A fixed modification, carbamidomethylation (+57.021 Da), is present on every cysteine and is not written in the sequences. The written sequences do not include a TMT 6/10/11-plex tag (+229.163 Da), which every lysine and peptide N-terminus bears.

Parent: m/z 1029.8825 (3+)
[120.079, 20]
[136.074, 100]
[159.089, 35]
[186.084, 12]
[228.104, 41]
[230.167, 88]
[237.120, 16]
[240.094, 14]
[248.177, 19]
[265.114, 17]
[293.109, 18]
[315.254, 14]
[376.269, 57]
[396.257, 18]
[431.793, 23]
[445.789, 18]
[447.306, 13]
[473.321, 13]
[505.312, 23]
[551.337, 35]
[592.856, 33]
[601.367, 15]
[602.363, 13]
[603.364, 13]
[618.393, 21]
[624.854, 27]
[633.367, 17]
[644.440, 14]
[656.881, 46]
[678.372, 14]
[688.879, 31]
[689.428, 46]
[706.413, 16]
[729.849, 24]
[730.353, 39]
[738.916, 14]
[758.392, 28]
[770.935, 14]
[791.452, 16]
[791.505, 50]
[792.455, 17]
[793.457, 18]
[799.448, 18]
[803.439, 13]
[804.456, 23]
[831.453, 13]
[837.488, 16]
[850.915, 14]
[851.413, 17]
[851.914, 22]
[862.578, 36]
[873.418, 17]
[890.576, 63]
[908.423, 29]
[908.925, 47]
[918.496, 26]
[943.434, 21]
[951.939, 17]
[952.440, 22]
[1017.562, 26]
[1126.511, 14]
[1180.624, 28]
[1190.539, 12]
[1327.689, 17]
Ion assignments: 376.269 = y_1 | 505.312 = y_2 | 618.393 = y_3 | 689.428 = y_4 | 804.456 = y_5 | 918.496 = y_6 | 1017.562 = y_7 | 1180.624 = y_8 | 1327.689 = y_9 | 644.440 = b_2 | 791.505 = b_3 | 396.257 = b_3++ | 890.576 = b_4 | 445.789 = b_4++ | 551.337 = b_6++ | 624.854 = b_7++ | 688.879 = b_8++ | 831.453 = b_11++ | 601.367 = y_3-NH3 | 862.578 = a_4 | 120.079 = imm. F | 136.074 = imm. Y | 230.167 = intact tag
Likeliest peptide: KGFVPNM(+15.99)QVEGVFYVNDALEK (very strong, 99%)
Monoisotopic mass: 3086.6719 Da | Precursor mass error: -15.0 ppm | Explained intensity: 49% | Bonds covered: 16 of 20 | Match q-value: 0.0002 | Protein match: RNA-splicing ligase RtcB homolog (Rtcb, Q99LF4)

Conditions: The sample material stems from Mus musculus. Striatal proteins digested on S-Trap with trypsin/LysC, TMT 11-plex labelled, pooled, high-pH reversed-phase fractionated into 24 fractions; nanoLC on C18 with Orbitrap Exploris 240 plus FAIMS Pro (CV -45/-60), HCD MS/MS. Recorded for this sample: run type: fraction series; material: striatum; mixed conditions: vehicle + L-dopa and sitagliptin + L-dopa; fraction: fraction 11. Proteolytic enzyme: trypsin. Fragmentation by HCD; spectra measured on Orbitrap Exploris 240.